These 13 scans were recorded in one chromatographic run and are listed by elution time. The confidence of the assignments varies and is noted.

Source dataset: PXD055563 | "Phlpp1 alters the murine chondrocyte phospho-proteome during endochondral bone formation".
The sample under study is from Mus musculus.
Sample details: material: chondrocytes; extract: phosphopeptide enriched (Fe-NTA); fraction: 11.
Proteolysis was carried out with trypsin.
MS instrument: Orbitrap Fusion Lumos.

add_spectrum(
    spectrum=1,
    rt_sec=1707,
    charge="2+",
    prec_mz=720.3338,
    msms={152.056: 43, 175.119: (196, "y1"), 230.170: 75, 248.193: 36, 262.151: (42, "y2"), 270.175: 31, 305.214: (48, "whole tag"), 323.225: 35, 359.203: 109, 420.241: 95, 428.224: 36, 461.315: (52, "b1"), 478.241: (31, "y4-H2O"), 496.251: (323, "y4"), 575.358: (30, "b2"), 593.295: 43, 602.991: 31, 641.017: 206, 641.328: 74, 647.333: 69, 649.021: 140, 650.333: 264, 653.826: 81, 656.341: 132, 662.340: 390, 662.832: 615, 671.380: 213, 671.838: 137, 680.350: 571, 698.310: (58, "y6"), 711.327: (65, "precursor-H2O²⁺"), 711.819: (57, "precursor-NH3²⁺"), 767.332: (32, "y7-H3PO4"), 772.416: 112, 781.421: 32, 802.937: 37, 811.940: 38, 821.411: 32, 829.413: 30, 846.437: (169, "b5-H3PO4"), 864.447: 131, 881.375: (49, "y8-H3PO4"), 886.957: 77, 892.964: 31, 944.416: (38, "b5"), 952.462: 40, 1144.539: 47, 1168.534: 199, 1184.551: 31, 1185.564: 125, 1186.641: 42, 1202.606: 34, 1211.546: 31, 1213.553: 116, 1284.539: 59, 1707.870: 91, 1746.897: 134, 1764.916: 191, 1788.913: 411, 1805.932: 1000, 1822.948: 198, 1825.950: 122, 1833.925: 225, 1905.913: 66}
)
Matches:
1) (+304.21)-RNS(+79.97)SDSFSR: high
Chemical formula: C49[13C]7H92N17[15N]2O23P; Monoisotopic mass: 1438.6527 Da; Precursor mass error: +0.3 ppm

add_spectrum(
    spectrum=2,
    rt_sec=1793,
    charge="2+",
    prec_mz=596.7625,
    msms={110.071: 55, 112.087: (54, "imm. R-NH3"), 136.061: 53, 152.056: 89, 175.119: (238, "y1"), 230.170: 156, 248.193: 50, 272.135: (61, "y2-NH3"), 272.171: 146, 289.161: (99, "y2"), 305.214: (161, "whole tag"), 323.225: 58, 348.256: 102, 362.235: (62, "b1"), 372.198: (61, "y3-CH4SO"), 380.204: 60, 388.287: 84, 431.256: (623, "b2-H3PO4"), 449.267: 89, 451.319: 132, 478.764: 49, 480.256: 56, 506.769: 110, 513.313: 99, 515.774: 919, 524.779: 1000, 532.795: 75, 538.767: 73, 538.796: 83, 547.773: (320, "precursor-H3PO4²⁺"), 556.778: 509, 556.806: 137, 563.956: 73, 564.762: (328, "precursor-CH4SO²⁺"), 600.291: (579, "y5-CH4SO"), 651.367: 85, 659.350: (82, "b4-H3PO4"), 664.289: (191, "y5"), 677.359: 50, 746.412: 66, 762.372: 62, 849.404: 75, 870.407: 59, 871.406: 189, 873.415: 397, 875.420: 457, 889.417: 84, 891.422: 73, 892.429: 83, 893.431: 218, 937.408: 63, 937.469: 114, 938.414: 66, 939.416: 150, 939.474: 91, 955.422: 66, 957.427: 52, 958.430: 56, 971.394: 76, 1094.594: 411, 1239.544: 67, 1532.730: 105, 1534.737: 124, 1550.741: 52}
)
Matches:
1) (+304.21)-GS(+79.97)PMM(+15.99)NR: high
2) (+304.21)-GS(+79.97)PM(+15.99)MNR: very low
These differ only in where the modification sits.
Chemical formula: C38[13C]7H79N12[15N]2O17PS2; Monoisotopic mass: 1191.5102 Da; Precursor mass error: +0.2 ppm

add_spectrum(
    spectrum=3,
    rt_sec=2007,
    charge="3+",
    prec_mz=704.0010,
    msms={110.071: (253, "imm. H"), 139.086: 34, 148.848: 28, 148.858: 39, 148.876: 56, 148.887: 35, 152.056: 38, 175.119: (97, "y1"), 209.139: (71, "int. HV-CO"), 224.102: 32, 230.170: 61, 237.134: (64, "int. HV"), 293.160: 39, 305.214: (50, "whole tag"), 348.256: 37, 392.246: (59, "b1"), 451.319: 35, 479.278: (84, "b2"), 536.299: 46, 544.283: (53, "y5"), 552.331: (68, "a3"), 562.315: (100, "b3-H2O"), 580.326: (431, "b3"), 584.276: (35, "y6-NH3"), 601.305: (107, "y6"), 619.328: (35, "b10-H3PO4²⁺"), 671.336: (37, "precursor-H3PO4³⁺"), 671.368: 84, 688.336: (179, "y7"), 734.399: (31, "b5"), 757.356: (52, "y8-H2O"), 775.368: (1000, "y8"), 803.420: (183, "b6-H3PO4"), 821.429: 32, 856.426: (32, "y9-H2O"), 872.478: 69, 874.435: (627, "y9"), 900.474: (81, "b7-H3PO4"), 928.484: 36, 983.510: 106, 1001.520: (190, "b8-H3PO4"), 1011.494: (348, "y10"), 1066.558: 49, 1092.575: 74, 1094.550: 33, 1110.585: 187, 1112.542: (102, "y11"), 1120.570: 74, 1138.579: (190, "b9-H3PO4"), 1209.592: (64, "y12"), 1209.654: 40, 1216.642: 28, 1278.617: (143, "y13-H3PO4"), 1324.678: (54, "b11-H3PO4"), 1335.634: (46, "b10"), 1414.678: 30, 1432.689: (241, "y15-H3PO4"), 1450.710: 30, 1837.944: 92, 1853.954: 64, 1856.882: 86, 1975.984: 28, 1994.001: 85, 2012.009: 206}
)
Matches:
1) (+304.21)-SSTPGS(+79.97)PTHVSSGPNASR: very high
Chemical formula: C77[13C]7H138N25[15N]2O34P; Monoisotopic mass: 2108.9813 Da; Precursor mass error: -0.0 ppm

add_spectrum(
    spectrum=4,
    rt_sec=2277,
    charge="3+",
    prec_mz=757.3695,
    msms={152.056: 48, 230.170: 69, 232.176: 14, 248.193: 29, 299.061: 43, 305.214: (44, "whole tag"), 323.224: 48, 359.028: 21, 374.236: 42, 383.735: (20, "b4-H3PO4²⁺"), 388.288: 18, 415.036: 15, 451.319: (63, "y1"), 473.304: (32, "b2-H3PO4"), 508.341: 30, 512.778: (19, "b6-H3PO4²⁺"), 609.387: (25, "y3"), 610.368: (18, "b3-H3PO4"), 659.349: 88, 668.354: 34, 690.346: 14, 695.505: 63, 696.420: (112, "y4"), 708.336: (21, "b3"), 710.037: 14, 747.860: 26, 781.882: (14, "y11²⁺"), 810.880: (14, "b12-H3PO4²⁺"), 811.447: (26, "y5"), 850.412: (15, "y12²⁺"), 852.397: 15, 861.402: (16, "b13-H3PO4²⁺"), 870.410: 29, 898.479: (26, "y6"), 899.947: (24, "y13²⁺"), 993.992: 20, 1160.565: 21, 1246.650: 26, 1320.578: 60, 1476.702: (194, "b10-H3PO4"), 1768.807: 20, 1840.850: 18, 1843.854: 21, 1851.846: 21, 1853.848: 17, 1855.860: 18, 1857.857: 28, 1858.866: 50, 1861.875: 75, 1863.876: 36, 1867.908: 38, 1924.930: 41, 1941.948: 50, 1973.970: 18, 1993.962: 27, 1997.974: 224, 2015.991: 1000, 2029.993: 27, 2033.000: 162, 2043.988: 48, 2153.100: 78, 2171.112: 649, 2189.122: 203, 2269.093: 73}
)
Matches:
1) (+304.21)-S(+79.97)VHREESYSDSGTK(+304.21): high
Chemical formula: C80[13C]14H151N22[15N]4O36P; Monoisotopic mass: 2269.0873 Da; Precursor mass error: -0.3 ppm

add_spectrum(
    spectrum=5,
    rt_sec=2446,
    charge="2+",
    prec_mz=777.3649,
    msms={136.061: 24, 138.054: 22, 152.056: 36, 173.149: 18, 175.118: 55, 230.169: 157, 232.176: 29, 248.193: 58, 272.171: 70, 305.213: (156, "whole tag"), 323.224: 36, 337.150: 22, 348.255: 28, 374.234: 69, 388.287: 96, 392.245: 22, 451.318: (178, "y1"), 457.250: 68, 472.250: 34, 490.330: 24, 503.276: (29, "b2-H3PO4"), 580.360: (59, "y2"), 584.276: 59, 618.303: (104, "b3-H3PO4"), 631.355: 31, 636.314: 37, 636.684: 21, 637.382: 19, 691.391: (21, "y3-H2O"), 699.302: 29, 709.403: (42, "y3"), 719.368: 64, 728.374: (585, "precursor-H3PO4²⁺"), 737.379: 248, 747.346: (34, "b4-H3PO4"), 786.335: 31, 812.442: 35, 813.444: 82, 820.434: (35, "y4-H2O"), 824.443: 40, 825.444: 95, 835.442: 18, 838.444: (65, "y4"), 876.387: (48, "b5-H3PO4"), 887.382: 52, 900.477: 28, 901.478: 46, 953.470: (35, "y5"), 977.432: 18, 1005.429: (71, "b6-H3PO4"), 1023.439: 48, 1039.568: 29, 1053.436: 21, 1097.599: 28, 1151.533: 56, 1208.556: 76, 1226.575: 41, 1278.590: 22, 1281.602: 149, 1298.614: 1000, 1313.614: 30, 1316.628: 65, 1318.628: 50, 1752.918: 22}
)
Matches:
1) (+304.21)-S(+79.97)EDEEEK(+304.21): low
2) (+304.21)-S(+79.97)EEDEEK(+304.21): very low
Two adjacent residues could be the other way round.

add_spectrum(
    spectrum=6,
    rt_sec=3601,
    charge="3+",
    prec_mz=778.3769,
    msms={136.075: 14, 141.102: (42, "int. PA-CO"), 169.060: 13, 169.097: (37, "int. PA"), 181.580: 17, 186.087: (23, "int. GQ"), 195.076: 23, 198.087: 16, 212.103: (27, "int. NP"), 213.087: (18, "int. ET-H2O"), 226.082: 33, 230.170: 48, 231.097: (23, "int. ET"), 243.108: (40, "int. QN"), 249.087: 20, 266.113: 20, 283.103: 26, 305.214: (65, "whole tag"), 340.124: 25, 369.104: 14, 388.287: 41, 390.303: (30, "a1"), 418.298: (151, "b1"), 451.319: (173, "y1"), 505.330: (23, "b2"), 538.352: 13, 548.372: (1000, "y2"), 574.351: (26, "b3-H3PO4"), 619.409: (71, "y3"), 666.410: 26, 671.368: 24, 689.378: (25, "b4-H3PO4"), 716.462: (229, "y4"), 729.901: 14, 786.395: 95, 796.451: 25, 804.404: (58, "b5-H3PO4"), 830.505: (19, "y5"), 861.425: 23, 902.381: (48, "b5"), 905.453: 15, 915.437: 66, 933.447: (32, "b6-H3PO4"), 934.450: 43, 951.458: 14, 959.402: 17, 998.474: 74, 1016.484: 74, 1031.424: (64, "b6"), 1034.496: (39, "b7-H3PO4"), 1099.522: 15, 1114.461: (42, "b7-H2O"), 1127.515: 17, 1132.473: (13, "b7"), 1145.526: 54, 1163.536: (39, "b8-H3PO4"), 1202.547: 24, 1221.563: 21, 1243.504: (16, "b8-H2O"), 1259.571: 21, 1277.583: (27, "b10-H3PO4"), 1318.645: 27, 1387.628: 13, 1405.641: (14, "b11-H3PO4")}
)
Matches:
1) (+304.21)-LSS(+79.97)DDETEGGQNPAPK(+304.21): very high
Chemical formula: C82[13C]14H156N21[15N]4O39P; Monoisotopic mass: 2332.1081 Da; Precursor mass error: +0.3 ppm

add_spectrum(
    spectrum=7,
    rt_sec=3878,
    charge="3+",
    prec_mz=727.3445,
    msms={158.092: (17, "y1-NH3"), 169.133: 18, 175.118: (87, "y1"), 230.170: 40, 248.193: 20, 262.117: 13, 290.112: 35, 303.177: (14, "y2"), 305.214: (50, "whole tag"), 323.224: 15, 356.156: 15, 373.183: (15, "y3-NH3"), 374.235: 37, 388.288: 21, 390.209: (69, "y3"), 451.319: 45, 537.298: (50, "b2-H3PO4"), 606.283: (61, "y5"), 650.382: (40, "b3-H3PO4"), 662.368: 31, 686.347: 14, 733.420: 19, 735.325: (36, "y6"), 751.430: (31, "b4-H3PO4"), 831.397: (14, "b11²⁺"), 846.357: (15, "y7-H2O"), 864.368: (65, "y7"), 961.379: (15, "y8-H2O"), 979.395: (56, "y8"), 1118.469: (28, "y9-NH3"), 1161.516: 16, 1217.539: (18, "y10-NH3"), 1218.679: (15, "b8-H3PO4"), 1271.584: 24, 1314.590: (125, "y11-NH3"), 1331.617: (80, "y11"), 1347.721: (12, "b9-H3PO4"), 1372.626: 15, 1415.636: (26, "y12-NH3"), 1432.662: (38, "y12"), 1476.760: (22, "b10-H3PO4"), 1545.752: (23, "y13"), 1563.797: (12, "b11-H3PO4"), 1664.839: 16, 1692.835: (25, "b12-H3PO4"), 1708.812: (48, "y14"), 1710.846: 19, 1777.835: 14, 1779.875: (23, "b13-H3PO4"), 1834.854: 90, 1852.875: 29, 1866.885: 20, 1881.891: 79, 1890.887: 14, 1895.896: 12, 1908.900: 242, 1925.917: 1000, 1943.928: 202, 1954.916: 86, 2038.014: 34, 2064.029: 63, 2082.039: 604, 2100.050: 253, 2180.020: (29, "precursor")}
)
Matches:
1) (+304.21)-S(+79.97)YLTPVRDEESESQR: very high
Chemical formula: C82[13C]7H144N23[15N]2O36P; Monoisotopic mass: 2179.0119 Da; Precursor mass error: -0.1 ppm

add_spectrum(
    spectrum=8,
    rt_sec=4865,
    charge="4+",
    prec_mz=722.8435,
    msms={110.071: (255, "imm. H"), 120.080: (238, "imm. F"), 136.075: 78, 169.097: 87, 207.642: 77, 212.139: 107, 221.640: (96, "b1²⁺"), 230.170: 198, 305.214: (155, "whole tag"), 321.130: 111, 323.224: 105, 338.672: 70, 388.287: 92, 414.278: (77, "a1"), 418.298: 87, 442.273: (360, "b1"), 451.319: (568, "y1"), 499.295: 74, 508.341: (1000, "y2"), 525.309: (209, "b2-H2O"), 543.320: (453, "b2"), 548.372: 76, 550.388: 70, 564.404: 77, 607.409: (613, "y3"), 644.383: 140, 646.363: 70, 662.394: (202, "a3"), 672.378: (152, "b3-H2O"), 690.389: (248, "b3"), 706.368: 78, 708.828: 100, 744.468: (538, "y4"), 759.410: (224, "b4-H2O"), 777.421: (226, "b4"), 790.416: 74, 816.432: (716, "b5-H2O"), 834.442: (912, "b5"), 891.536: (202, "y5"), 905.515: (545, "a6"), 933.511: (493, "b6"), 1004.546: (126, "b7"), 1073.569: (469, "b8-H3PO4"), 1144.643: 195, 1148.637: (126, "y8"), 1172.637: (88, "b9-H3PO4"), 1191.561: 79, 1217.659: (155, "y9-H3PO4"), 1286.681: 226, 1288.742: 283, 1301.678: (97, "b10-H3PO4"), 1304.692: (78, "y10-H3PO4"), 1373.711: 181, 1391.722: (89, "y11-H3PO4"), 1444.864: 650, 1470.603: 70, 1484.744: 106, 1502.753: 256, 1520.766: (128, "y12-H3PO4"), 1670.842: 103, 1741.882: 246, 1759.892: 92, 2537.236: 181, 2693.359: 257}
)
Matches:
1) (+304.21)-HTFSGVAS(+79.97)VESSS(+79.97)GEAFHVGK(+304.21): moderate
2) (+304.21)-HTFSGVAS(+79.97)VESS(+79.97)SGEAFHVGK(+304.21): very low
3) (+304.21)-HTFSGVAS(+79.97)VES(+79.97)SSGEAFHVGK(+304.21): very low
These differ only in where the modification sits.

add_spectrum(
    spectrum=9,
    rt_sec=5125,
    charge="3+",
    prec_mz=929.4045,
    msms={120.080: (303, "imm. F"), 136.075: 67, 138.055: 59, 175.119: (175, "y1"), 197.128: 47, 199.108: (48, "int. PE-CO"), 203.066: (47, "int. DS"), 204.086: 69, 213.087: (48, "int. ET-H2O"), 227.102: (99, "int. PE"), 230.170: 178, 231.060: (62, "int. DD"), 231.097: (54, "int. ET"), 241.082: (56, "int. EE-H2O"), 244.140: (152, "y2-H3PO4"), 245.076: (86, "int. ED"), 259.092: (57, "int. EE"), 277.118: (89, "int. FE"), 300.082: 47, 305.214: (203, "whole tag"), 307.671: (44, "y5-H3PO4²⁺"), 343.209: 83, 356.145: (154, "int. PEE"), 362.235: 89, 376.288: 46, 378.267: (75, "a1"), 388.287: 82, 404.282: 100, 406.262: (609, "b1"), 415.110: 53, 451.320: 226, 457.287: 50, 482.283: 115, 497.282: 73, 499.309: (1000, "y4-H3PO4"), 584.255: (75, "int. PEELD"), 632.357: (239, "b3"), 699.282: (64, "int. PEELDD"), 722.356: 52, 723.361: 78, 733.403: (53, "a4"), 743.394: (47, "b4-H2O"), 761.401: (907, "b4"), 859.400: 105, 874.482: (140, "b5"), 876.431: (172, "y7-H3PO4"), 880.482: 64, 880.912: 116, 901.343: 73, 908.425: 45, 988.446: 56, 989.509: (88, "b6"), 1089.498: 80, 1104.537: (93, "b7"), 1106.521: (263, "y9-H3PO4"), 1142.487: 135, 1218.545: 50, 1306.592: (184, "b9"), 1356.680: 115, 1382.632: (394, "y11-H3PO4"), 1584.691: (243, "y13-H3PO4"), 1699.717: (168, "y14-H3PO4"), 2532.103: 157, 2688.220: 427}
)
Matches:
1) (+304.21)-TPEELDDSDFETEDFDVRS(+79.97)R: very high
Chemical formula: C108[13C]7H174N27[15N]2O49P; Monoisotopic mass: 2785.1928 Da; Precursor mass error: -0.4 ppm

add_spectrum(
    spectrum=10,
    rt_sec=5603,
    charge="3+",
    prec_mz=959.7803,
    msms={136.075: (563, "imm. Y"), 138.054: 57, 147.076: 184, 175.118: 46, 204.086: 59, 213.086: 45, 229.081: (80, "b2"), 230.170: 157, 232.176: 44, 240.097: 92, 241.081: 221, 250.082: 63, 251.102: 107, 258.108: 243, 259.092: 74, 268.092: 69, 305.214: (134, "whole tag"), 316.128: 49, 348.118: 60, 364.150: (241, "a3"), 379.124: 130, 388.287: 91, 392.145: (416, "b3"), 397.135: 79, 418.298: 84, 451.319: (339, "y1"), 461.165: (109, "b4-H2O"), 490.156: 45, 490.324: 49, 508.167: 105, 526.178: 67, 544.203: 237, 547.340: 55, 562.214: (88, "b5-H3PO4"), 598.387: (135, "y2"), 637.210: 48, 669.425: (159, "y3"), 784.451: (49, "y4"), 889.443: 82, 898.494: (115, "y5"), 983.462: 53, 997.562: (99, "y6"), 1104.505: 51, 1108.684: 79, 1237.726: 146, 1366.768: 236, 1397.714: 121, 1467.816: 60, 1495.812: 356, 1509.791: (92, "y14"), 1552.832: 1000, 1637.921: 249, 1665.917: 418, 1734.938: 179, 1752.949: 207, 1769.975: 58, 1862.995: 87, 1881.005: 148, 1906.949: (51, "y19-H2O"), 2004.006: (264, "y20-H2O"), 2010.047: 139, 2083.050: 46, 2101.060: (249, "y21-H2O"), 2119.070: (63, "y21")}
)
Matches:
1) (+42.01)-ADYST(+79.97)VPPPSSGSAGGGGGGVVNDAFK(+304.21): very low
2) (+42.01)-ADYS(+79.97)TVPPPSSGSAGGGGGGVVNDAFK(+304.21): very low
3) (+42.01)-ADYSTVPPPS(+79.97)SGSAGGGGGGVVNDAFK(+304.21): very low
4) (+42.01)-ADYSTVPPPSS(+79.97)GSAGGGGGGVVNDAFK(+304.21): very low
These differ only in where the modification sits.

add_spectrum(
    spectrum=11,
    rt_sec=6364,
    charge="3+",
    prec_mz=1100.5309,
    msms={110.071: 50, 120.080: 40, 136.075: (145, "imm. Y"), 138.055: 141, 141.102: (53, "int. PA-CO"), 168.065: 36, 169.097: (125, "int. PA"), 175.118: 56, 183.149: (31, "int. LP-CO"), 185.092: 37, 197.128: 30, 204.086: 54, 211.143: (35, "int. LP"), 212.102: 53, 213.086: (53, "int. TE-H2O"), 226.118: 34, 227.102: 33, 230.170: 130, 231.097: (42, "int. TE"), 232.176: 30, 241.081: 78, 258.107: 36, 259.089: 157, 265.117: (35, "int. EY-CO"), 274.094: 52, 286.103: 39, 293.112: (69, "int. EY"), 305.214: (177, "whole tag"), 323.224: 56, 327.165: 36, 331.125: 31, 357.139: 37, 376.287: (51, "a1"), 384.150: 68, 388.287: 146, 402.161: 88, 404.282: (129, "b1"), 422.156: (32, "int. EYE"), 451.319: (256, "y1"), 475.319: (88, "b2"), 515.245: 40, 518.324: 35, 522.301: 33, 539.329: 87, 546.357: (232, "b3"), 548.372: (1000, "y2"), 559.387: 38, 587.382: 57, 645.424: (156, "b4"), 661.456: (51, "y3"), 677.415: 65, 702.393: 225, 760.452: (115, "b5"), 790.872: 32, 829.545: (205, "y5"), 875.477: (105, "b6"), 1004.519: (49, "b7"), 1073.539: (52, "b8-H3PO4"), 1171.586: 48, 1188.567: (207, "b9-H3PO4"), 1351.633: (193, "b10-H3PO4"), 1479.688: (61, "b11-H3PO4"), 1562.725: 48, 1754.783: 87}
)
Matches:
1) (+304.21)-VAAVDDES(+79.97)DYQTEYEEELPAIPK(+304.21): very high
Chemical formula: C130[13C]14H222N27[15N]4O54P; Monoisotopic mass: 3298.5667 Da; Precursor mass error: +1.3 ppm

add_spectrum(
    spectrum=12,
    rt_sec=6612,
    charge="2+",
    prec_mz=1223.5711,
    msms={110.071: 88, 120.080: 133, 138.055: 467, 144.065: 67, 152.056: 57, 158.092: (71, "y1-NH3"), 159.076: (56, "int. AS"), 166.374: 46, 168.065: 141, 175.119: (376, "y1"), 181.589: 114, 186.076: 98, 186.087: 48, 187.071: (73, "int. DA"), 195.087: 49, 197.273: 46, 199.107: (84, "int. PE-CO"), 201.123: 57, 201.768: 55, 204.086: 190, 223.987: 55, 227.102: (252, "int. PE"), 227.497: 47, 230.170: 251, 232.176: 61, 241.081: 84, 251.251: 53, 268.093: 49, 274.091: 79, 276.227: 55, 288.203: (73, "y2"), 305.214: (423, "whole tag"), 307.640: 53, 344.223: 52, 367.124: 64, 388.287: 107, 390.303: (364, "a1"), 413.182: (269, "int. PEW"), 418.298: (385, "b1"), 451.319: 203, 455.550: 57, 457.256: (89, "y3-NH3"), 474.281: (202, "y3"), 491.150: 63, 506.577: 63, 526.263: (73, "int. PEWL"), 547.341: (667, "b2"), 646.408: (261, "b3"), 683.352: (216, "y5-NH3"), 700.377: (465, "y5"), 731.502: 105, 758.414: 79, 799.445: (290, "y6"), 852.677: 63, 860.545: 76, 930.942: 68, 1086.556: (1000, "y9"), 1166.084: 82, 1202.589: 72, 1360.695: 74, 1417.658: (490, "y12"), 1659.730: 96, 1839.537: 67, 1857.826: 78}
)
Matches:
1) (+304.21)-LEVT(+79.97)SDSEDASEVPEWLR: low
2) (+304.21)-LEVTS(+79.97)DSEDASEVPEWLR: low
These differ only in where the modification sits.

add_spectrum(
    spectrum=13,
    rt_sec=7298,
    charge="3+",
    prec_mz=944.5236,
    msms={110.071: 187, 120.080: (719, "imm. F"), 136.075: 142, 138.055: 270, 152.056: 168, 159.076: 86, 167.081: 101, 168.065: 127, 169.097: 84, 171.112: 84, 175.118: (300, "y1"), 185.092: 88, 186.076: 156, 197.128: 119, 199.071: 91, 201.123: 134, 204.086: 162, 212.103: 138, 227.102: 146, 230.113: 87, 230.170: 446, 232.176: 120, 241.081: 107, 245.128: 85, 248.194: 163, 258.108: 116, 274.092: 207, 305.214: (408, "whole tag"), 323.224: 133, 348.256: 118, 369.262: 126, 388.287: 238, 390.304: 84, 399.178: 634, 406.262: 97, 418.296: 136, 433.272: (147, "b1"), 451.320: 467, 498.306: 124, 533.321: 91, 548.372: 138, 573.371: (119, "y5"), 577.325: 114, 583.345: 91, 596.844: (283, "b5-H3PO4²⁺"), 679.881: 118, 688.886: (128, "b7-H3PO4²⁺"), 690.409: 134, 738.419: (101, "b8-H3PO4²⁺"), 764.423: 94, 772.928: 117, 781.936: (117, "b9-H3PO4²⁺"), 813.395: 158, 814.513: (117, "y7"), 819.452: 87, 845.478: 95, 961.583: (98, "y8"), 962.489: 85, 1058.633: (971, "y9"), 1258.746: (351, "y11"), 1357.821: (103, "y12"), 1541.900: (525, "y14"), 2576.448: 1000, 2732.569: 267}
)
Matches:
1) (+304.21)-QK(+304.21)S(+79.97)EEPSVSLPFLQTALLR: very high
Chemical formula: C112[13C]14H210N27[15N]4O39P; Monoisotopic mass: 2830.5491 Da; Precursor mass error: -0.0 ppm